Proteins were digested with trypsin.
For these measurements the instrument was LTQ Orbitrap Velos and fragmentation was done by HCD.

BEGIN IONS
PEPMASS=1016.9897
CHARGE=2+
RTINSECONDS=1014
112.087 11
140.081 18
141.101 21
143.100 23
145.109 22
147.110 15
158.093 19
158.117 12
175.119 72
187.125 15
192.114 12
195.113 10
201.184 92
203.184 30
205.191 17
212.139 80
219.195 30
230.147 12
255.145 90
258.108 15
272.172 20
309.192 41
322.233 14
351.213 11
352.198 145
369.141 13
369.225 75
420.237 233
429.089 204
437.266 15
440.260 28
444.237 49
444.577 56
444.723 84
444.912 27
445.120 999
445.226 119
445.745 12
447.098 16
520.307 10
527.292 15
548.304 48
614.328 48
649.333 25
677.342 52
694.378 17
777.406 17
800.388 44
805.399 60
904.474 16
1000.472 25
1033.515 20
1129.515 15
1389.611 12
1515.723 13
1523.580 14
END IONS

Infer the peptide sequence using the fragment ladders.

The precursor appears at m/z 1016.9897 with charge 2+; its neutral mass is 2031.965 Da.

y series | from C-terminus | start H2O + H+ (19.018):
y1 175.119: +156.101 = R
y2 272.172: +97.053 = P
y3 369.225: +97.053 = P
y4 440.260: +71.035 = A
y5 527.292: +87.032 = S
y6 614.328: +87.036 = S
y ion 800.388: +186.060 = tentatively W, or A + D, or E + G, order unknown
y ion 1000.472: +200.084 = tentatively A + E, order unknown
y ion 1129.515: +129.043 = E
How far from the last y ion to MH+? 903.46 = a gap that this step does not resolve

b-ion ladder, read starting at the N-terminus, from a single proton (1.007):
b1 420.237: +419.230 = D with the terminal +304.21
b2 548.304: +128.067 = Q
b3 677.342: +129.038 = E
b4 805.399: +128.057 = Q
b5 904.474: +99.075 = V
b6 1033.515: +129.041 = E

Together the steps give [+304.2054]-DQEQVE[200.084][186.060]SSAPPR, with each open stretch written as its mass.

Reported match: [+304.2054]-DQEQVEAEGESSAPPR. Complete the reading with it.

200.084 = AE (calculated 200.080)
186.060 = GE (calculated 186.064)
The whole peptide comes to 2031.965 Da, against 2031.965 measured.

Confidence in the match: almost certain
Annotated peaks: 112.087 [immonium R-17] | 158.093 [y1-17] | 175.119 [y1] | 255.145 [y2-17] | 258.108 [int. AEG] | 272.172 [y2] | 351.213 [y3-18] | 352.198 [y3-17] | 369.225 [y3] | 420.237 [b1] | 440.260 [y4] | 520.307 [a2] | 527.292 [y5] | 548.304 [b2] | 614.328 [y6] | 677.342 [b3] | 777.406 [a4] | 800.388 [y8] | 805.399 [b4] | 904.474 [b5] | 1000.472 [y10] | 1033.515 [b6] | 1129.515 [y11]